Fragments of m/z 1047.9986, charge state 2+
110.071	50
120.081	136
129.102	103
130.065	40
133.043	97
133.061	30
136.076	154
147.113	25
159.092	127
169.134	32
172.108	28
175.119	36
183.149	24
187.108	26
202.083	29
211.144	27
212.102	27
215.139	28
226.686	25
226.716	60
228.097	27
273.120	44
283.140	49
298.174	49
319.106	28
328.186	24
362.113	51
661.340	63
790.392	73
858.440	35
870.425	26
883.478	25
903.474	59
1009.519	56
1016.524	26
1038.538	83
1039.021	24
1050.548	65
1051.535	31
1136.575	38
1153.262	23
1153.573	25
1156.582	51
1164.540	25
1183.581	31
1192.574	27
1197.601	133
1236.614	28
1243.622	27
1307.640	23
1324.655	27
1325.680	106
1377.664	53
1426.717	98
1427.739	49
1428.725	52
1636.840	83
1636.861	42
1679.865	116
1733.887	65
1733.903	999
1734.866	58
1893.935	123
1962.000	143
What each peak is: [(175.12, "y1 +R"), (661.34, "y6"), (790.39, "y7 +E"), (903.47, "y8 +L"), (1050.55, "y9 +F"), (1197.60, "y10 +F"), (1325.68, "y11 +Q"), (1426.72, "y12 +T"), (1636.86, "y14 +PL"), (1733.90, "y15 +P"), (1893.94, "y16 +C[Carbamidomethyl]"), (202.08, "b2 +SN"), (362.11, "b3 +C[Carbamidomethyl]"), (1307.64, "y11-H2O"), (858.44, "y15-H2O^2"), (1039.02, "prec-H2O^2"), (183.15, "internal-PL-CO"), (211.14, "internal-PL"), (215.14, "internal-LT"), (120.08, "F immonium"), (133.04, "C(cam) immonium")]
Peptide call: SNC[Carbamidomethyl]PPLTQFFLEC[Carbamidomethyl]GGLVR - good
PTMs: carbamidomethylation on C3 and carbamidomethylation on C13
Matched intensity: 52%
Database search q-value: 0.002
Protein's organism: Homo sapiens
Neutral mass: 2093.983 Da
Specificity: one end was not made by the enzyme
Residues whose order the peaks leave open: S1-N2, P5-L6, C13-V17

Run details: Sample: Homo sapiens. Protease for the digest: trypsin. Acquired on Orbitrap Exploris 480. Note that fragments of known charge are reported as if singly charged.